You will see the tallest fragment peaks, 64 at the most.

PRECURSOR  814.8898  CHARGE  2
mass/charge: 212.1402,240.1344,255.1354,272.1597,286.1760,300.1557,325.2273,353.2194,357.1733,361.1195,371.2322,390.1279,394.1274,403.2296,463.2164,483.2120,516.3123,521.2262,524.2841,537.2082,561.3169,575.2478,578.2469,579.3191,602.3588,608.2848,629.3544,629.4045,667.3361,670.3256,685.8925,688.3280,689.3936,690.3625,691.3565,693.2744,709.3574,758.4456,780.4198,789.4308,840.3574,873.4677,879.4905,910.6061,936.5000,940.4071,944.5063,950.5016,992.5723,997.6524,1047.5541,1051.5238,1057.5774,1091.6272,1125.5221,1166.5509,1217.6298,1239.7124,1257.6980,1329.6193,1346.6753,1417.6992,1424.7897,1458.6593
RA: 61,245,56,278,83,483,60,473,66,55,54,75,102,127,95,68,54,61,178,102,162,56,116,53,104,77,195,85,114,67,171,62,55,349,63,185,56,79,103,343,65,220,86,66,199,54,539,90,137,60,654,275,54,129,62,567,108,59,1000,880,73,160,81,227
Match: [Carbamidomethyl]-IEYDDFVEC[Carbamidomethyl]LLR, 0.85; alternatively none of these, 0.15
Elemental formula: C72H109N17O24S | Monoisotopic mass: 1627.7552 Da | Error: +6.0 ppm | Explained intensity: 38% | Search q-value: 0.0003 | From protein: NADH dehydrogenase [ubiquinone] iron-sulfur protein 5 (NDUFS5, O43920) | Protein positions: 58-69 | Species: Homo sapiens | Precursor neutral mass: 1627.765 Da | Residues whose order the peaks leave open: C9-R12
Annotation: 272.16 = a2, 300.16 = b2, 394.13 = int(YDD), 463.22 = b3, 561.32 = y4, 578.25 = b4, 690.36 = y5, 693.27 = b5, 789.43 = y6, 936.50 = y7, 1051.52 = y8, 1166.55 = y9, 1329.62 = y10, 1458.66 = y11

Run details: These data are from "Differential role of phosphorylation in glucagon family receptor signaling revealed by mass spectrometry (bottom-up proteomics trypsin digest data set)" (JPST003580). The sample was prepared from Homo sapiens. Recorded for this sample: strain: FreeStyle 293-F; material: cells; treatment: glucagon (1-29); dose: 1 µM; time: 10 min. Digestion of the proteins employed trypsin.